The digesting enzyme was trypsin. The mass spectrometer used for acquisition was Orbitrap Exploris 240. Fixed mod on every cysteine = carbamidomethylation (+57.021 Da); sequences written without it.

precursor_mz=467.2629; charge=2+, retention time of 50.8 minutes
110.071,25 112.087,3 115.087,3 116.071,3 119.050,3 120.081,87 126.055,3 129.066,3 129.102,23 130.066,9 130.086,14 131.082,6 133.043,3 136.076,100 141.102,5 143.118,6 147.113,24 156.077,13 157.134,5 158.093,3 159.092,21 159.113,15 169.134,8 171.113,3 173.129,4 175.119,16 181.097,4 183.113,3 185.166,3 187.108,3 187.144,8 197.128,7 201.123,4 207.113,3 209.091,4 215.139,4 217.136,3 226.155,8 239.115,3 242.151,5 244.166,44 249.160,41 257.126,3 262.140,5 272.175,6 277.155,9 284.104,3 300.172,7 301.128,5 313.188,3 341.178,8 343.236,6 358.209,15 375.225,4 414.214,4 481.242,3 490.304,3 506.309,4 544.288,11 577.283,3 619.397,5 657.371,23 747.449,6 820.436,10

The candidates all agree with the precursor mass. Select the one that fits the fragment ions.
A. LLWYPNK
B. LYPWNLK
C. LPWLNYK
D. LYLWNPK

D; LYLWNPK. b and y ions that find a matching peak: 3 for A, 4 for B, 2 for C and 7 for D.

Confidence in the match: 0.99
Peaks accounted for: 147.113 [y1] | 244.166 [y2] | 358.209 [y3] | 544.288 [y4] | 657.371 [y5] | 820.436 [y6] | 277.155 [b2] | 129.102 [y1-18] | 130.086 [y1-17] | 226.155 [y2-18] | 341.178 [y3-17] | 249.160 [a2] | 272.175 [int(LW-28)] | 300.172 [int(LW)] | 301.128 [int(WN)] | 414.214 [int(LWN)] | 136.076 [immonium Y] | 159.092 [immonium W]